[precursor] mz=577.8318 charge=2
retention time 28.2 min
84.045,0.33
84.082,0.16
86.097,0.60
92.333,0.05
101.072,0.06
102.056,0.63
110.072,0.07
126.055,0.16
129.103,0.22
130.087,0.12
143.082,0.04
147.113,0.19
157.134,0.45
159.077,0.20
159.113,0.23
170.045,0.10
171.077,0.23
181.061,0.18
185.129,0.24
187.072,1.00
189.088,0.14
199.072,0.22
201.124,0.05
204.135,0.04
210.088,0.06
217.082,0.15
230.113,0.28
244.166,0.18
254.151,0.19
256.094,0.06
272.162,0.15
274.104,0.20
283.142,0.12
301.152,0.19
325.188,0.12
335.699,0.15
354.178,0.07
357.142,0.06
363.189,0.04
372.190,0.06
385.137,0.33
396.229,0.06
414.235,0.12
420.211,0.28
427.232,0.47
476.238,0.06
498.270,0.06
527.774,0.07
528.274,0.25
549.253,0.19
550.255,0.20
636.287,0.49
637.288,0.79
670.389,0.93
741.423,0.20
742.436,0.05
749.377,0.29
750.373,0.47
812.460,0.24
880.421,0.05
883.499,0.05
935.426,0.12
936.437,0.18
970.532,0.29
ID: ALSAAAPGSGKPK
Estimated confidence: 99%
Formula: C50H87N15O16 | Calculated monoisotopic mass: 1153.6455 Da | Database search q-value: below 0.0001 | Protein: Tricarboxylate transport protein, mitochondrial (Slc25a1, Q8JZU2) | Residues: 9-21 | Organism: Mus musculus | Residues whose order the peaks leave open: A1-L2, P7-K11
Fragment annotation: y7 = 670.389 | L/I immonium = 86.097 | internal PGSGK = 427.232 | a2 = 157.134 | y11 = 970.532 | internal SAA = 230.113 | y9 = 812.460 | b2 = 185.129 | y1-H2O = 129.103 | y8 = 741.423 | internal SAAA = 301.152 | b3-H2O = 254.151 | y1 = 147.113 | y2 = 244.166 | K-NH3 immonium = 84.082 | y7^2 = 335.699 | b3 = 272.162 | b4-H2O = 325.188 | b5 = 414.235 | y1-NH3 = 130.087 | b5-H2O = 396.229 | y10 = 883.499
Likely interfering peptide: ESGELSEGSEK (2+, m/z 576.26): b2 = 217.082 | b3 = 274.104 | y3 = 363.189 | y4 = 420.211 | y5 = 549.253 | y6 = 636.287

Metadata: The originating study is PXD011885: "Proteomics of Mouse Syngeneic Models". Sample from Mus musculus. Conditions of this sample: strain: EL4; tumor type: T cell lymphoma; extract: membrane-enriched fraction. The digesting enzyme was trypsin. The peptide ions were fragmented by HCD; the mass spectrometer was Q Exactive.